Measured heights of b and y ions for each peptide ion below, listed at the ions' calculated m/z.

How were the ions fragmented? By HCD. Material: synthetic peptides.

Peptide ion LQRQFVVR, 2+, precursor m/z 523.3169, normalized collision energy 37
(175.119,100) y1
(242.150,17) b2
(263.658,1) b4^2
(274.187,15) y2
(337.193,7) b5^2
(373.256,9) y3
(386.727,4) b6^2
(398.251,15) b3
(402.746,12) y6^2
(466.775,10) y7^2
(520.324,26) y4
(526.310,8) b4
(648.383,42) y5
(673.378,26) b5
(772.446,44) b6
(804.484,1) y6
(871.515,24) b7

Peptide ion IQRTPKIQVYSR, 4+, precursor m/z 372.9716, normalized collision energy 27
(175.119,10) y1
(199.629,1) b3^2
(213.111,5) y3^2
(242.150,7) b2
(242.154,7) b6^3
(250.153,2) b4^2
(262.151,57) y2
(262.645,1) y4^2
(279.848,1) b7^3
(298.679,1) b5^2
(322.535,1) b8^3
(326.674,1) y5^2
(362.727,11) b6^2
(383.216,1) y6^2
(398.251,3) b3
(416.579,6) y10^3
(419.269,10) b7^2
(425.214,100) y3
(438.922,1) b11^3
(447.264,1) y7^2
(459.265,59) y11^3
(483.298,19) b8^2
(495.790,4) y8^2
(499.299,5) b4
(524.283,21) y4
(532.832,8) b9^2
(546.314,1) y9^2
(596.352,1) b5
(652.341,11) y5
(724.446,7) b6
(765.425,4) y6

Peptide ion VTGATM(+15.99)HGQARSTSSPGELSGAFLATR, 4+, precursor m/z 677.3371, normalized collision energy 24
(175.119,1) y1
(201.123,1) b2
(276.167,1) y2
(304.182,1) y5^2
(347.204,3) y3
(411.727,1) y8^2
(460.288,2) y4
(468.269,1) y9^2
(548.258,1) b17^3
(607.356,3) y5
(628.967,2) b19^3
(657.978,2) b20^3
(678.393,100) y6
(700.664,1) b22^3
(735.415,5) y7
(744.847,2) b15^2
(817.068,1) y24^3
(821.884,1) b17^2
(822.447,5) y8
(836.075,1) y25^3
(886.405,9) b18^2
(942.947,2) b19^2
(1014.974,1) b21^2
(1050.492,1) b22^2